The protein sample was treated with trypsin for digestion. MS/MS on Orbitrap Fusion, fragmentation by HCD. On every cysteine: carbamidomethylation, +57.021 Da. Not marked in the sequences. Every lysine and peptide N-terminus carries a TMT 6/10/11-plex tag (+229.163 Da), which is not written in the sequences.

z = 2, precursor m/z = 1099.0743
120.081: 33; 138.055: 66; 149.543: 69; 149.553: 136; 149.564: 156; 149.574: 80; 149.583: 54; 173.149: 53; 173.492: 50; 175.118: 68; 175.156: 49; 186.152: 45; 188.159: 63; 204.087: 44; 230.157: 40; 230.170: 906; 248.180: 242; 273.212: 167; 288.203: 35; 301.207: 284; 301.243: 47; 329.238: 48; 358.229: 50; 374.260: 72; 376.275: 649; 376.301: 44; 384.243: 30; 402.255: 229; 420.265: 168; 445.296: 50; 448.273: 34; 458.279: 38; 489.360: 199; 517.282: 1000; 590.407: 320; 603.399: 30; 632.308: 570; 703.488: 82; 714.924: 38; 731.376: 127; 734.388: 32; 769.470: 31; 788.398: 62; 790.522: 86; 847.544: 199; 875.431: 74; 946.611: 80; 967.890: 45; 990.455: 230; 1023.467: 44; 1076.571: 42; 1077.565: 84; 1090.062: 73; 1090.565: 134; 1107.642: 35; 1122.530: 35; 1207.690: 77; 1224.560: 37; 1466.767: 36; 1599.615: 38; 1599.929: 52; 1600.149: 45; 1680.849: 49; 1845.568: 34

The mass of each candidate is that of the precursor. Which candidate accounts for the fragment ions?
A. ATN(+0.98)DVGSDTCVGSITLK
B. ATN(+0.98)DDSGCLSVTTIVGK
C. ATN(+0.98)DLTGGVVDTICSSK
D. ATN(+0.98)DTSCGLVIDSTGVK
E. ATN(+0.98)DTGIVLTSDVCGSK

The answer is A, ATN(+0.98)DVGSDTCVGSITLK.

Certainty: 99%
Annotation:
- cleaved tag, 230.170
- a1, 273.212
- b1, 301.207
- a2, 374.260
- y1, 376.275
- b2-H2O, 384.243
- b2, 402.255
- y2, 489.360
- b3, 517.282
- y3, 590.407
- b4, 632.308
- y4, 703.488
- b5, 731.376
- b6, 788.398
- y5, 790.522
- y6, 847.544
- b7, 875.431
- y7, 946.611
- b8, 990.455
- p-H2O^2, 1090.062
- p-NH3^2, 1090.565
- y9, 1207.690
- y12, 1466.767